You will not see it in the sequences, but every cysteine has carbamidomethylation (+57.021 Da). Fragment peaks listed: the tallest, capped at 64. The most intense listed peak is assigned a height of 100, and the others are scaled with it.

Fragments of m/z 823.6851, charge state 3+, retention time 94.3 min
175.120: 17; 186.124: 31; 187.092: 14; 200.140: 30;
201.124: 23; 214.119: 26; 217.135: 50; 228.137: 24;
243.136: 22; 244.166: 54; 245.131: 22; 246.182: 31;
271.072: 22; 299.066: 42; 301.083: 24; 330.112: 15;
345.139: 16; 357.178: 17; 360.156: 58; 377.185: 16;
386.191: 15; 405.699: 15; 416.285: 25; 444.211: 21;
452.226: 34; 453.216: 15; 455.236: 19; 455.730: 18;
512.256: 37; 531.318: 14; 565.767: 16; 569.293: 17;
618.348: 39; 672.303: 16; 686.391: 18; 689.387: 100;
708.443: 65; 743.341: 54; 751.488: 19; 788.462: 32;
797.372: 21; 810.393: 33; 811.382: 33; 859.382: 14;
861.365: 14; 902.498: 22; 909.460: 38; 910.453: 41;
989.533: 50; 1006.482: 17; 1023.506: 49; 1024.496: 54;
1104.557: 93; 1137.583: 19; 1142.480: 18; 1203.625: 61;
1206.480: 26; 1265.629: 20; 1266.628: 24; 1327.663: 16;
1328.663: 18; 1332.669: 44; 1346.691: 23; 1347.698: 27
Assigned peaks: y2 = 244.166; y6 = 861.365; y9 = 1206.480; b2 = 245.131; b3 = 360.156; y9-CH4SO = 1142.480; a2 = 217.135
Leading candidate: MLDEGKVPFDMSEEFCYM(ox)PK
Posterior probability: 0.90
Modified residues: oxidation on M18
Formula: C108H161N23O35S4
Mass error: -3.0 ppm
Backbone bonds with an ion: 5 of 19
Probably mixed in: LNHSPFNVNIEVDSNVASDAVVK/3 at m/z 823.42, with y2 = 246.182; y4 = 416.285; b4 = 452.226; y6 = 618.348; y7 = 689.387; b7 = 810.393; y9 = 902.498; b8 = 909.460; b9 = 1023.506; y11 = 1104.557; y12 = 1203.625; b11 = 1265.629; y13 = 1332.669

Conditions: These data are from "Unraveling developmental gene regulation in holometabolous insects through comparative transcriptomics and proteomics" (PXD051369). Sample organism: Bombyx mori. Cleavage enzyme: trypsin. Mass spectrometer Orbitrap Exploris 480, fragmentation HCD.